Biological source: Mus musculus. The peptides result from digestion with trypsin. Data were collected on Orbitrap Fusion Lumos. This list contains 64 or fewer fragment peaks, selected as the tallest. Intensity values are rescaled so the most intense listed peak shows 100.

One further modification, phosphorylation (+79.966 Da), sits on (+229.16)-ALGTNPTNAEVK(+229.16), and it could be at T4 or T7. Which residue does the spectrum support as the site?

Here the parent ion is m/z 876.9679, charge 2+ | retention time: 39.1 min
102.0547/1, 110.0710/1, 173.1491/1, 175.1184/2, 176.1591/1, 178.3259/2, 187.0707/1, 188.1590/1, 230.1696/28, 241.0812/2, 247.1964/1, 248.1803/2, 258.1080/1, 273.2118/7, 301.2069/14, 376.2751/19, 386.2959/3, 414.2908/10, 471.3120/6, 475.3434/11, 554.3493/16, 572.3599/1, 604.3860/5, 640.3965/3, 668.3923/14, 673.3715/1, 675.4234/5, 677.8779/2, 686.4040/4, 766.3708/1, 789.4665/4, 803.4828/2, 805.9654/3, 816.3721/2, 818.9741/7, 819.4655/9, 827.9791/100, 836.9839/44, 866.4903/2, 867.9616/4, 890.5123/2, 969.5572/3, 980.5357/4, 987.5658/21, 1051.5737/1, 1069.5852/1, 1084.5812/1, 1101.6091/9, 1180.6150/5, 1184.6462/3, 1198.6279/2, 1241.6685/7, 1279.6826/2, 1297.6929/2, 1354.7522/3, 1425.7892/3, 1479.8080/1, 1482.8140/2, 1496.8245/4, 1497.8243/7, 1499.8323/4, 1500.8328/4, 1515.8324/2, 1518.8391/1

The modification is located at T4, i.e. (+229.16)-ALGT(+79.97)NPTNAEVK(+229.16). Localization to T4 is in line with y6+ at 890.5123, y7+ at 987.5658 and y8+ at 1101.6091; localization to T7 is not.

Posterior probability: 0.99
Explained peaks: imm E = 102.05, cleaved tag = 230.17, a1+ = 273.21, b1+ = 301.21, y1+ = 376.28, a2+ = 386.30, b2+ = 414.29, b3+ = 471.31, y2+ = 475.34, b4-H3PO4+ = 554.35, y3+ = 604.39, b5-H3PO4+ = 668.39, y4+ = 675.42, y11-H3PO4++ = 677.88, b5+ = 766.37, y5+ = 789.47, precursor-H3PO4++ = 827.98, b7-H3PO4+ = 866.49, precursor-H2O++ = 867.96, y6+ = 890.51, y7-H2O+ = 969.56, b8-H3PO4+ = 980.54, y7+ = 987.57, b9-H3PO4+ = 1051.57, y8-NH3+ = 1084.58, y8+ = 1101.61, b10-H3PO4+ = 1180.62, y9-H3PO4+ = 1184.65, y10-H3PO4+ = 1241.67, b11-H3PO4+ = 1279.68, y11-H3PO4+ = 1354.75